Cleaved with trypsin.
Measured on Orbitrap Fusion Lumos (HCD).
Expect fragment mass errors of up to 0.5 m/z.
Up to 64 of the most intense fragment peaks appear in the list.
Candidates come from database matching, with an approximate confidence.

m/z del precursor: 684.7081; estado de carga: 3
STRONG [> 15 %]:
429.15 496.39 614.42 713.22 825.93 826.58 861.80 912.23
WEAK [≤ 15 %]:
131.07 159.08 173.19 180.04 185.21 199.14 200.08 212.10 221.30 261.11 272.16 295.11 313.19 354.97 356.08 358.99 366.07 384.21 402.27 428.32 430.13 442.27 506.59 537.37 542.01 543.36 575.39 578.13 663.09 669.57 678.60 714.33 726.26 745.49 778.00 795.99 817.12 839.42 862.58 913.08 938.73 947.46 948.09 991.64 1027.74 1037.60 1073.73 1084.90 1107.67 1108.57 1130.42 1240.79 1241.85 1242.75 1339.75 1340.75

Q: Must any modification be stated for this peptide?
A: No reportable modification.

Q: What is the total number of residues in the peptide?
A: The peptide is 20 residues long.

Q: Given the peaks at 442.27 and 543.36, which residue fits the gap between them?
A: Subtraction gives 101.09, which matches the residue mass of threonine (T) (101.05).

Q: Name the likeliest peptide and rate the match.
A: ASATAPEVRDLEVVATPVAR
Estimated confidence: 99%

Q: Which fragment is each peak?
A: a2 (131.07), b2 (159.08), y3++ (173.19), b3-H2O (212.10), y5++ (272.16), b4-H2O (313.19), b5-H2O (384.21), b5 (402.27), y4 (442.27), y5 (543.36), y6 (614.42), y13++ or y7 (713.22), y15++ (825.93), y16++ (861.80), y17++ (912.23), y18++ (947.46), b12 (1240.79), b13 (1339.75), b13 isotope (1340.75)